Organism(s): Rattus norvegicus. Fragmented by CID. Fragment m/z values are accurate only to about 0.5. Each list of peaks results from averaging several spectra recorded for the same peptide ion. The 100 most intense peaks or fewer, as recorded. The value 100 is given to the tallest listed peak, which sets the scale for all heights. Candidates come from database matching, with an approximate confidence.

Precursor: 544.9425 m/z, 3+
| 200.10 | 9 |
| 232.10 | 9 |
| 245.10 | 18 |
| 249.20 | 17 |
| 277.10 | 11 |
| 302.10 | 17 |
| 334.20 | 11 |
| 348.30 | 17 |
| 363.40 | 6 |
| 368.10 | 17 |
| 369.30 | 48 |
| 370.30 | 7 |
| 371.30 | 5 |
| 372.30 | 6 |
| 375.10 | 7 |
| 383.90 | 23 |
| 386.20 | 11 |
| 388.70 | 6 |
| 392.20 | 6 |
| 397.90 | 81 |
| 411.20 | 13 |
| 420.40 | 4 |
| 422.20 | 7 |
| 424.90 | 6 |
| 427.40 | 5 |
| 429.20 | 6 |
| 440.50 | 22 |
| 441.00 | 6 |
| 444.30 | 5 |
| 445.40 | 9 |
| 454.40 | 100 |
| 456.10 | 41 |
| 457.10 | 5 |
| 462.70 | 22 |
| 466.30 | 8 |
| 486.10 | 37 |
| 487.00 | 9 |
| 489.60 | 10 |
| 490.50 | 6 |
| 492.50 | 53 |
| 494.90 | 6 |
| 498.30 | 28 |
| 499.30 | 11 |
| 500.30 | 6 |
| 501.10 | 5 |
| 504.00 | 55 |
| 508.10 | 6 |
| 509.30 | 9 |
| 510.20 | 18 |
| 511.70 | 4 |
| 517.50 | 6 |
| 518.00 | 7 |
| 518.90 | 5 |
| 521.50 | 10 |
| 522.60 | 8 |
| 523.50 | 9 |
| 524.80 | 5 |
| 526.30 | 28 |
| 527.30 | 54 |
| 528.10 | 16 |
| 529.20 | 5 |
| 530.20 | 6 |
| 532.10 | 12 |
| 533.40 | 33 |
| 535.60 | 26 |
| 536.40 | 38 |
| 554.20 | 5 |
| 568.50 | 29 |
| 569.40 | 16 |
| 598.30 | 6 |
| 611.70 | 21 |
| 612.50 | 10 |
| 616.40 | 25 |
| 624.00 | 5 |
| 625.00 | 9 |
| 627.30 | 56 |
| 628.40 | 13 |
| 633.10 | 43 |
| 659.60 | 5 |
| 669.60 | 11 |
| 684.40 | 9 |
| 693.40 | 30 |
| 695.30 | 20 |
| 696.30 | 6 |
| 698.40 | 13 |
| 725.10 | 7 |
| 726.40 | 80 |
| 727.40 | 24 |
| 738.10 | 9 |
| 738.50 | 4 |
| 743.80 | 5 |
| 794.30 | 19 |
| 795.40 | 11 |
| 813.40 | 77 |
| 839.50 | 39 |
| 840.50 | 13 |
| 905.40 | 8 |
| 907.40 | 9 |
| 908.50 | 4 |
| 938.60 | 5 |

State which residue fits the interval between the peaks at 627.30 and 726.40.
That is a gap of 99.10, so it matches valine (V) (residue mass 99.07).

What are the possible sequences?
ASHDFHVIVEEPPR [near certain, 99%]

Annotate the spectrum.
369.30 = y3 | 498.30 = y4 | 627.30 = y5 | 726.40 = y6 | 839.50 = y7 | 420.40 = y7++ | 938.60 = y8 | 669.60 = y11++ | 738.10 = y12++ | 492.50 = y12+++ | 411.20 = b4 | 695.30 = b6 | 348.30 = b6++ | 794.30 = b7 | 397.90 = b7++ | 907.40 = b8 | 454.40 = b8++ | 504.00 = b9++ | 568.50 = b10++ | 633.10 = b11++ | 445.40 = b8-H2O++ | 370.30 = y3 isotope | 499.30 = y4 isotope | 628.40 = y5 isotope | 696.30 = b6 isotope | 727.40 = y6 isotope | 795.40 = b7 isotope | 840.50 = y7 isotope | 908.50 = b8 isotope

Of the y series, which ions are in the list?
y3, y4, y5, y6, y7, y8, y11 and y12.